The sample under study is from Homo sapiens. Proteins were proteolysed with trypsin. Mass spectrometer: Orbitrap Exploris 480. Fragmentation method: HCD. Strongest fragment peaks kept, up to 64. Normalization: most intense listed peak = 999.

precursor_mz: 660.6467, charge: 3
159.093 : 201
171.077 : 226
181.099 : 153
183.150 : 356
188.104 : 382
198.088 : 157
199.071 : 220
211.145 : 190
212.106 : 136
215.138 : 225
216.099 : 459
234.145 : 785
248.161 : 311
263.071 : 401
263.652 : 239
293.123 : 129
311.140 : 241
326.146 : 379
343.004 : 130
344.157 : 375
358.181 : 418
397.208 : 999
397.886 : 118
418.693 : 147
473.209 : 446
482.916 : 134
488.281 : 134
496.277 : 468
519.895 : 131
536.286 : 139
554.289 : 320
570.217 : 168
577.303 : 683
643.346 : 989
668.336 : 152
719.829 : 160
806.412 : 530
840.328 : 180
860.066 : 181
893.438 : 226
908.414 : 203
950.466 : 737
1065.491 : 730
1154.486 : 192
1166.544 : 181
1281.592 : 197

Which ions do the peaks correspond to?
y2 +SK 234.145
y3 +Y 397.208
y4 +V 496.277
y5 +F 643.346
y6 +Y 806.412
y7 +S 893.438
y8 +G 950.466
b2 +NT 216.099
b3 +Q 344.157
b5 +PI 554.289
b2-H2O 198.088
b2-NH3 199.071
b3-H2O 326.146
b5-H2O 536.286
a2 188.104
PI-CO internal 183.150
PI internal 211.145
YF internal 311.140
PIM[+15.9949] internal 358.181

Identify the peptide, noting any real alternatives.
1. NTQPIM[+15.9949]NTNGSYFVYSK (99%)

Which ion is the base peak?
m/z 397.208 = y3; the last 3 residues (YSK), charge 1+.